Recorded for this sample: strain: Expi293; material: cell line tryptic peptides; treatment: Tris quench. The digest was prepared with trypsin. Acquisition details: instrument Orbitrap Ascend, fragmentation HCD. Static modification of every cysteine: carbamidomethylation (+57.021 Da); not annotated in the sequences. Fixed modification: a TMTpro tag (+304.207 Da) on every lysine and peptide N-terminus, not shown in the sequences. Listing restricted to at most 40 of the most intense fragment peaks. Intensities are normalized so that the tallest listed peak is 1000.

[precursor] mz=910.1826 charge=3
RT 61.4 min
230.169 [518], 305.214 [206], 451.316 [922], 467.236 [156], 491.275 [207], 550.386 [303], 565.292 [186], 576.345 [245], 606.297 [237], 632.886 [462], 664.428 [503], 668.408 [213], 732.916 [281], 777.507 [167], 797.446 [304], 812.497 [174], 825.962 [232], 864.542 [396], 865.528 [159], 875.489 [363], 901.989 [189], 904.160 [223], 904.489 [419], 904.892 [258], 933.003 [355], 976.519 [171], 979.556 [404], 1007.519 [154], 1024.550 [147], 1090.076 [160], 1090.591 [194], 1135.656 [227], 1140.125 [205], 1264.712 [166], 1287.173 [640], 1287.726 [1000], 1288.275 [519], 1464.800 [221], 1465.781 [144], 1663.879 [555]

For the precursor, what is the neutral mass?
Applying (m/z − 1.00728) × 3 yields 2727.526 Da.

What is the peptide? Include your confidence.
ADDKLIAEEGVDSLNVK - 0.99

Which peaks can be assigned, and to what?
305.214 cleaved tag
451.316 y1
491.275 b2
550.386 y2
576.345 b5++
606.297 b3
632.886 b6++
664.428 y3
668.408 b7++
732.916 b8++
777.507 y4
797.446 b9++
825.962 b10++
864.542 y5
875.489 b11++
933.003 b12++
976.519 b13++
979.556 y6
1024.550 b14-NH3++
1090.076 b15++
1135.656 y8
1264.712 y9

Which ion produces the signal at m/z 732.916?
The peak at m/z 732.916 comes from b8++, that is, the first 8 residues (ADDKLIAE), charge 2+.

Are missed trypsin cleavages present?
Yes, 1; the enzyme did not cut after K4.